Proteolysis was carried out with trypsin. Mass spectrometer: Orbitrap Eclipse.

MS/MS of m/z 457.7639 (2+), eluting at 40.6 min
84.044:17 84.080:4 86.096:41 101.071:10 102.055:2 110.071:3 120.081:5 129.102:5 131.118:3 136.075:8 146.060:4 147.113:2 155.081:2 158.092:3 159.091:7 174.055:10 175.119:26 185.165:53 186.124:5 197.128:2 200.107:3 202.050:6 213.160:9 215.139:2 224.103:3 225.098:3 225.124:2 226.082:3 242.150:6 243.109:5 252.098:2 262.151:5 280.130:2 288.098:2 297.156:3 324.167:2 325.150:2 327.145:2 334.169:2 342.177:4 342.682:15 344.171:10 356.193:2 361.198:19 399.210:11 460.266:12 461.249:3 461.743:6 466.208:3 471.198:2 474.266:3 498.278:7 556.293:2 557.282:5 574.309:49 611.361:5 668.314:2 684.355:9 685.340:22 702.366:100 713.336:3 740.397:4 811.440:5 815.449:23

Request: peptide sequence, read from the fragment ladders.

The precursor m/z of 457.7639 at charge 2+ translates to a neutral mass of 913.513 Da.

y series, read from the C-terminus, beginning at water plus a proton (19.018):
y1 175.119: +156.101 = R
y2 361.198: +186.079 = W
y3 460.266: +99.068 = V
y4 574.309: +114.043 = N
y5 702.366: +128.057 = Q
y6 815.449: +113.083 = L/I
Step from the last y ion to MH+: 99.07 = V

The spectrum matches VLQNVWR, whose calculated mass is 913.513 Da. Telling L from I takes more than these masses.

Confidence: 99%
Assigned peaks: y5 = 702.366, a2 = 185.165, y4 = 574.309, Imm-L/I = 86.096, y1 = 175.119, y6 = 815.449, y5-NH3 = 685.340, y2 = 361.198, Imm-Q-NH3 = 84.044, y3 = 460.266, y2-NH3 = 344.171, Imm-Q = 101.071, b2 = 213.160, Imm-W = 159.091, internal LQ = 242.150, y4-NH3 = 557.282, internal QN = 243.109, internal QNV = 342.177, y1-NH3 = 158.092, internal LQN = 356.193